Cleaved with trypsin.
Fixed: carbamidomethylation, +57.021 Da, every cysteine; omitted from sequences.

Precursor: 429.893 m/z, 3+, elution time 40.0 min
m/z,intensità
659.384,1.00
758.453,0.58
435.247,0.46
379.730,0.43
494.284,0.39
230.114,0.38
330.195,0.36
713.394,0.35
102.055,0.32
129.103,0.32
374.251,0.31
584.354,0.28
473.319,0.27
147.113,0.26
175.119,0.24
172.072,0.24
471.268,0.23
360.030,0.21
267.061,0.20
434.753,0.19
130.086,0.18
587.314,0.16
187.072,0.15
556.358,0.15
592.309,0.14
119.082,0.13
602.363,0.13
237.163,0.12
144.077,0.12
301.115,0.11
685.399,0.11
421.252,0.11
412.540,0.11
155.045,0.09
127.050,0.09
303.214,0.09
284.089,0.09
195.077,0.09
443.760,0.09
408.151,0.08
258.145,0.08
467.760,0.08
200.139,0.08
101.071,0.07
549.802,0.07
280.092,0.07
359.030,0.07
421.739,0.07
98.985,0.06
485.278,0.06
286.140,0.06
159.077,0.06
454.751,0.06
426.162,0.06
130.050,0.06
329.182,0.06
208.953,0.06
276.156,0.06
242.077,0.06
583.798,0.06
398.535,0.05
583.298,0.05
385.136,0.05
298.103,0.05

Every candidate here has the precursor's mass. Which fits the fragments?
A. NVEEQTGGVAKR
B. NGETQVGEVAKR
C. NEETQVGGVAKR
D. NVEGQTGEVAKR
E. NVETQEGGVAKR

Option B, NGETQVGEVAKR. Looking at matched b and y ions, we get 6 for A, 15 for B, 6 for C, 9 for D and 6 for E.

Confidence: 99%
Explained peaks: y1 = 175.119; y2 = 303.214; y3 = 374.251; y4 = 473.319; y4²⁺ = 237.163; y5 = 602.363; y6 = 659.384; y6²⁺ = 330.195; y7 = 758.453; y7²⁺ = 379.730; y8²⁺ = 443.760; y9²⁺ = 494.284; y11²⁺ = 587.314; b2 = 172.072; b3 = 301.115; y5-H2O = 584.354; y8-H2O²⁺ = 434.753; y8-NH3²⁺ = 435.247; y9-H2O²⁺ = 485.278; y10-H2O²⁺ = 549.802; b2-NH3 = 155.045; b3-NH3 = 284.089; b4-NH3 = 385.136; a2 = 144.077; internal GE-CO = 159.077; internal GE = 187.072; internal AK = 200.139; internal TQ = 230.114; internal VGE = 286.140; internal TQV = 329.182; imm. Q = 101.071; imm. E = 102.055